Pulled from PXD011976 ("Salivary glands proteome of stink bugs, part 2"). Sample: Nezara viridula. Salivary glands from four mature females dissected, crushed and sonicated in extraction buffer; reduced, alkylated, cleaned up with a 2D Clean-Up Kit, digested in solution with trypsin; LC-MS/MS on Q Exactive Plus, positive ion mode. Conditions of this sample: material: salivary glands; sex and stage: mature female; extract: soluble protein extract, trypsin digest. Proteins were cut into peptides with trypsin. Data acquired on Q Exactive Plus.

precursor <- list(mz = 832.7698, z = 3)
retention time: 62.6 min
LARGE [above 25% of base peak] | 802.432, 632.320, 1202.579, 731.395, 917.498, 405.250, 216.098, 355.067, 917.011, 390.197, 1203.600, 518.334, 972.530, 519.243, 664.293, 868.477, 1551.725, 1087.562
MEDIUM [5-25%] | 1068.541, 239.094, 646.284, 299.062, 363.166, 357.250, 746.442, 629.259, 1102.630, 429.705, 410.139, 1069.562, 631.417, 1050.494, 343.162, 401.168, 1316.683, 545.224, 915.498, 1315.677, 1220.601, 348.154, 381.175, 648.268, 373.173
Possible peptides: {"TNFEATPPPILIDN[Deamidated]GLAVLENEK": "99%"}
Molecular formula: C112H178N26O38 | Share of listed intensity explained: 70% | Measured neutral mass: 2495.288 Da
Labelled peaks: y3 at 390.197, y4 at 519.243, y5 at 632.320, y6 at 731.395, y7 at 802.432, y8 at 915.498, y9 at 972.530, y10 at 1087.562, y11 at 1202.579, y12 at 1315.677, y16^2+ at 868.477, y17^2+ at 917.011, b2 at 216.098, b3 at 363.166, b6 at 664.293, b10 at 1068.541, y3-NH3 at 373.173, y10-H2O at 1069.562, b6-H2O at 646.284, int(FEA) at 348.154, int(IDN[Deamidated]G) at 401.168, int(PPPI) at 405.250, int(PPPIL) at 518.334, int(PPPILI) at 631.417, y12 iso1 at 1316.683